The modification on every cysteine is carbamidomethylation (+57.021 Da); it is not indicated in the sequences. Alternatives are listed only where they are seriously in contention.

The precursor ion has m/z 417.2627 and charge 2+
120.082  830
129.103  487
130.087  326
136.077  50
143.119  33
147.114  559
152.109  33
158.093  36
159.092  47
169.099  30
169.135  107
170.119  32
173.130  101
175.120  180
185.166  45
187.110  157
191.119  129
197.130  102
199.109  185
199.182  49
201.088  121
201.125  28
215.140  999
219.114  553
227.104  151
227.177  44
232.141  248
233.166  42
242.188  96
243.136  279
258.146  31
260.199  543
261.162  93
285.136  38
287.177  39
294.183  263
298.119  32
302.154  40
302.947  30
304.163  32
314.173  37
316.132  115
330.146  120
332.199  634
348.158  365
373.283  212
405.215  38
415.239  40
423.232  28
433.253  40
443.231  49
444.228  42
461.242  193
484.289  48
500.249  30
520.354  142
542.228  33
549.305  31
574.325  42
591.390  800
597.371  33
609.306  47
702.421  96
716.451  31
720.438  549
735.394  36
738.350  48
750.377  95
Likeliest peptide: LEAFLLK
Confidence: 0.99
Competing matches: none in contention
Calculated monoisotopic mass: 832.5058 Da | Error: +6.0 ppm | Backbone bonds with an ion: 6 of 6 | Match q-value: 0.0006 | Measured neutral mass: 832.511 Da
Fragment matches:
a2	215.140
Imm-F	120.082
y5	591.390
internal AFL	332.199
y1	147.114
internal AF	219.114
y6	720.438
y2	260.199
y1-H2O	129.103
internal EAF	348.158
y1-NH3	130.087
b2	243.136
y3	373.283
b4	461.242
y4	520.354
internal AF-CO	191.119
internal EA	201.088
internal EAF-H2O	330.146
y6-H2O	702.421
y2-H2O	242.188
internal FL	261.162
internal LL-CO	199.182
b4-H2O	443.231
internal LL	227.177
b5	574.325
internal FL-CO	233.166
b3	314.173

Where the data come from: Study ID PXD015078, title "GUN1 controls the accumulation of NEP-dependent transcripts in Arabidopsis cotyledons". Source organism: Arabidopsis thaliana. The sample: strain: Col-0; genotype: wild type; material: seedlings (cotyledons); treatment: lincomycin; time: 6 days after sowing; extract: soluble protein fraction. Proteins were digested with trypsin. Instrument used: Q Exactive.